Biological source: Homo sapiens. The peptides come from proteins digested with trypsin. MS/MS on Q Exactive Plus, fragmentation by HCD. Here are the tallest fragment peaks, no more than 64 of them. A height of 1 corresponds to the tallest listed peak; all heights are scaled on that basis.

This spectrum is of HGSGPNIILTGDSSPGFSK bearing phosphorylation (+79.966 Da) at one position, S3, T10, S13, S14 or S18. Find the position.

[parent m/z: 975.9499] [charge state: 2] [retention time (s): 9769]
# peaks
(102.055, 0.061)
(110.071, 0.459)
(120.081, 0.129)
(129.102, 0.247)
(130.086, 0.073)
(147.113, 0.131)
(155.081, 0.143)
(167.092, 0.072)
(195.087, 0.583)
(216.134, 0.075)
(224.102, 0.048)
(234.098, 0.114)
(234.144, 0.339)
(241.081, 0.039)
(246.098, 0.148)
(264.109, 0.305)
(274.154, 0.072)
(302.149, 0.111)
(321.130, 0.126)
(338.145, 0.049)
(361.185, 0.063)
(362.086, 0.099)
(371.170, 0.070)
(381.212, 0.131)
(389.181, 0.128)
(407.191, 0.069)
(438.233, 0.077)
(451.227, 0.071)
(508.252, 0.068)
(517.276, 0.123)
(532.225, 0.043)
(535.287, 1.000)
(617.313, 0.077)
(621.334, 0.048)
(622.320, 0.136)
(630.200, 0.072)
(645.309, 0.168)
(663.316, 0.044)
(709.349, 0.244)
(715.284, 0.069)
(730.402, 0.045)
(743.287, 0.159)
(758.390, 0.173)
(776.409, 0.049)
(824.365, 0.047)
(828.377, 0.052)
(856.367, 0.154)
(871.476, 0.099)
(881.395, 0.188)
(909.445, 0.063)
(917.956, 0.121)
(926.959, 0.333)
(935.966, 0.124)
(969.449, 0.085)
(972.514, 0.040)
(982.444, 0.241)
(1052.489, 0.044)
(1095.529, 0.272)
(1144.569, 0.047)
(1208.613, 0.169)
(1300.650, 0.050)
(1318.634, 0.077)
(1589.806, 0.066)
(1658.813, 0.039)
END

The peptide is HGS(ph)GPNIILTGDSSPGFSK, with the modification on S3. S3 accounts for y10 at 982.444, y11 at 1095.529 and y12 at 1208.613, which T10 cannot do. A fit to y7 at 709.349, y10 at 982.444 and y11 at 1095.529 is obtained with S3 and not with S13. On the basis of y7 at 709.349, y10 at 982.444 and y11 at 1095.529, the site that fits is S3, not S14.

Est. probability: 98%
Peak annotations: y1 +K at 147.113, y2 +S at 234.144, y3 +F at 381.212, y4 +G at 438.233, y5 +P at 535.287, y6 +S at 622.320, y7 +S at 709.349, y9 +GD at 881.395, y10 +T at 982.444, y11 +L at 1095.529, y12 +I at 1208.613, y16 at 1589.806, b2 +HG at 195.087, b3 +S(ph) at 362.086, b6 +GPN at 630.200, b7 +I at 743.287, b8 +I at 856.367, b9 +L at 969.449, y1-18 at 129.102, y1-17 at 130.086, y2-18 at 216.134, y5-18 at 517.276, b3-98 at 264.109, b4-98 at 321.130, b6-98 at 532.225, b7-98 at 645.309, b8-98 at 758.390, b9-98 at 871.476, b10-98 at 972.514, b10-18 at 1052.489, b12-98 at 1144.569, b14-98 at 1318.634, a2 at 167.092, a8 at 828.377, precursor-98(2+) at 926.959, int GP at 155.081, int PGF at 302.149, int SPGF at 389.181, immonium H at 110.071, immonium F at 120.081